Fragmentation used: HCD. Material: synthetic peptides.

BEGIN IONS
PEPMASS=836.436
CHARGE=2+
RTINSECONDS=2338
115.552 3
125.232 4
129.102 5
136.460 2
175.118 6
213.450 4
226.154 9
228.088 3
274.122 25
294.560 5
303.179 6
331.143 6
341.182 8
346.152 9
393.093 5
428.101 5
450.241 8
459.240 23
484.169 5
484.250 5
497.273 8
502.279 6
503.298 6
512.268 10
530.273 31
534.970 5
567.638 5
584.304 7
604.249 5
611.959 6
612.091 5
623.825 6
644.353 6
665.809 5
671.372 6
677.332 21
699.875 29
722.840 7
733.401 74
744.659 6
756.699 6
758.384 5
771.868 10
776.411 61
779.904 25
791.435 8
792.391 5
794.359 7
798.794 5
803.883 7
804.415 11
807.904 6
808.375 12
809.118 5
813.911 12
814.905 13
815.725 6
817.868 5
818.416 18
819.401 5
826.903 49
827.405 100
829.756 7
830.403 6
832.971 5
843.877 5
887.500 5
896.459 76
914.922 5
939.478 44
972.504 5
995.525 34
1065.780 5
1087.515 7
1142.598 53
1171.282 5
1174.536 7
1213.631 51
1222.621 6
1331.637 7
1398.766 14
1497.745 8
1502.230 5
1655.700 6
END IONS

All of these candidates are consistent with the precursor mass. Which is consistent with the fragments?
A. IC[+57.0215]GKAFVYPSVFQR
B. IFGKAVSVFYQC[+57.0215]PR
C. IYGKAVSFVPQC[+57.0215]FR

(A)

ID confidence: near certain, 99%
Peak annotations: 175.118 = y1, 303.179 = y2, 450.241 = y3, 733.401 = y6, 896.459 = y7, 995.525 = y8, 1142.598 = y9, 1213.631 = y10, 671.372 = y11(2+), 1398.766 = y12, 699.875 = y12(2+), 779.904 = y13(2+), 274.122 = b2, 331.143 = b3, 459.240 = b4, 530.273 = b5, 677.332 = b6, 776.411 = b7, 939.478 = b8, 1222.621 = b11, 1497.745 = b13, 512.268 = b5-H2O, 502.279 = a5, 346.152 = internal-C[+57.0215]GK